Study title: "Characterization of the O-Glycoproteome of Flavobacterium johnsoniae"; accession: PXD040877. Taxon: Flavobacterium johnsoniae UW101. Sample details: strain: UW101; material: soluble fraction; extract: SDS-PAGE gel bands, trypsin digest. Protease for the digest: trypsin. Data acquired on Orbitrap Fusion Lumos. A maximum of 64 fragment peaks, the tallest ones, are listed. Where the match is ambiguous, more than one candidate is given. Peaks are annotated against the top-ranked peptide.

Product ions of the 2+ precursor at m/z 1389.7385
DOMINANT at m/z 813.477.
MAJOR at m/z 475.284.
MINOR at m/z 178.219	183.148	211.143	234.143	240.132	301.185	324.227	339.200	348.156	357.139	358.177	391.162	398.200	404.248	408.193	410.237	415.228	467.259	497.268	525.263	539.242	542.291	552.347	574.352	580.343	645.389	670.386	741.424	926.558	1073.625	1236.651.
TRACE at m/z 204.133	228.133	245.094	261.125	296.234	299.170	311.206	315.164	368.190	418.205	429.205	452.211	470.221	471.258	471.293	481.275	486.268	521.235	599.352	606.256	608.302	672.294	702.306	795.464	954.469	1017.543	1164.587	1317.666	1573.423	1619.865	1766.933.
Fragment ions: {"234.143": "y2 +SK", "404.248": "y4 +GL", "475.284": "y5 +A", "574.352": "y6 +V", "645.389": "y7 +A", "813.477": "y9 +PA", "926.558": "y10 +I", "1073.625": "y11 +F", "1236.651": "y12 +M[Dioxidation]", "1619.865": "y16", "1766.933": "y17 +F", "228.133": "b2 +LN", "299.170": "b3 +A", "542.291": "b6 +SGV", "795.464": "y9-H2O", "368.190": "b4-H2O", "525.263": "b6-NH3", "672.294": "b7-NH3", "183.148": "internal PI-CO", "211.143": "internal PI", "240.132": "internal PAA", "245.094": "internal M[Oxidation]P", "315.164": "internal ASGV", "324.227": "internal PII", "339.200": "internal PAAV", "348.156": "internal AIM[Dioxidation]", "358.177": "internal M[Oxidation]PI", "391.162": "internal SGVM[Oxidation]", "410.237": "internal PAAVA", "418.205": "internal FAQA", "467.259": "internal PAAVAG", "471.258": "internal M[Oxidation]PII", "471.293": "internal PIIF", "521.235": "internal M[Dioxidation]FIP", "670.386": "internal PIIFAQ"}
Best hit: LNASGVM[Oxidation]PIIFAQAIM[Dioxidation]FIPAAVAGLSK
Conf.: 90%
Elemental formula: C127H208N30O35S2
Error: -8.5 ppm
Explained intensity: 68%
Cleavages seen: 14 of 26
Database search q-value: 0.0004
Taxon: Flavobacterium johnsoniae
Residues whose order the peaks leave open: L1-N2, S4-V6, M7-I10, A12-I15, P19-A20, G24-L25, S26-K27